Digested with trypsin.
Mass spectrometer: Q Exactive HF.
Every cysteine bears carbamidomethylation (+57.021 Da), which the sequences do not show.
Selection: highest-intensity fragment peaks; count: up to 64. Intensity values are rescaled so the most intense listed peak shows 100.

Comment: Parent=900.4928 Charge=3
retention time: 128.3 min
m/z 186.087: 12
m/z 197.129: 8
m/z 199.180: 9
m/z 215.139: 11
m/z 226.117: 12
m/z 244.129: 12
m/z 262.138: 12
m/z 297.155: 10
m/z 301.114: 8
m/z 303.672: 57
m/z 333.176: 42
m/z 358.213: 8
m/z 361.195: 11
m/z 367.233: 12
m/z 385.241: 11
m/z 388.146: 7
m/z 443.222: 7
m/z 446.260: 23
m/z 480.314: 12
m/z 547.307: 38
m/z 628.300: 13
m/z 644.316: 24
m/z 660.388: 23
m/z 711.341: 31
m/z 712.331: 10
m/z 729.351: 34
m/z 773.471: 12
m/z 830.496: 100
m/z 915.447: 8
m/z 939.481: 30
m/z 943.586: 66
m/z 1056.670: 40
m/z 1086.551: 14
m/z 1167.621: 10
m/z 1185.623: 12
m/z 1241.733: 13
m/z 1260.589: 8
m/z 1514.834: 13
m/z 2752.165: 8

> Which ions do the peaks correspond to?
y8 830.496; y9 943.586; y3 333.176; y10 1056.670; y5 547.307; b8 729.351; b8-18 711.341; b10 939.481; y6 660.388; y4 446.260; b11 1086.551; y15 1514.834; b7 628.300; y12 1241.733; internal-QG 186.087; y7 773.471; b3-18 226.117; b12 1185.623; b3 244.129; y2 262.138; internal-GLIT 385.241; internal-IT 215.139; b8-17 712.331; b4-18 297.155; b12-18 1167.621; internal-IT-18 197.129; internal-DGQ 301.114; internal-PIF 358.213; b5 443.222; internal-SDGQ 388.146

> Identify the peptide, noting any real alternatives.
  AATAQGQTPIFVASDGQLLGLITIADK [0.99]

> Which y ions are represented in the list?
y2, y3, y4, y5, y6, y7, y8, y9, y10, y12 and y15.

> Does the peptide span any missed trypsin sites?
Count: 0.

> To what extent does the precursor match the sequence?
The m/z calculates to 900.4920, so the error is +0.9 ppm.

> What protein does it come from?
Copper-exporting P-type ATPase (IGS65_005740, A0AAX1K0A7), residues 534 to 560; number of other genes with the same peptide: 1.